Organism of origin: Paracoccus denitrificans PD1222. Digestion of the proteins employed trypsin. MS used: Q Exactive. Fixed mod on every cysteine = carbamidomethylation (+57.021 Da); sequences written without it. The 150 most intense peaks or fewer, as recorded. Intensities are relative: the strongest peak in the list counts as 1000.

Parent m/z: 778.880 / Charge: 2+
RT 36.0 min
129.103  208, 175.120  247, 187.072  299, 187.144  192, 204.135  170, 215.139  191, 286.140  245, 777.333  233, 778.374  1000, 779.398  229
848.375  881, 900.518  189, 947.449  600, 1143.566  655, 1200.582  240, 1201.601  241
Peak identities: 175.120 (y1 +R); 848.375 (y8); 947.449 (y9 +V); 1143.566 (y11 +PV); 1200.582 (y12 +G); 187.072 (b2 +GE); 286.140 (b3 +V)
Candidates, best first:
- GEVAGPVVATDADEAR, probability 90%
Modified residues: none | Chemical formula: C64H105N19O26 | Monoisotopic mass: 1555.7478 Da | Bonds covered: 7 of 15 | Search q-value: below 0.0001 | Source protein: GCN5-related N-acetyltransferase (Pden_4965, A1BBY1) | Protein positions: 196-211 | Residues the ladder does not order: G1-E2, P6-V7, A9-A15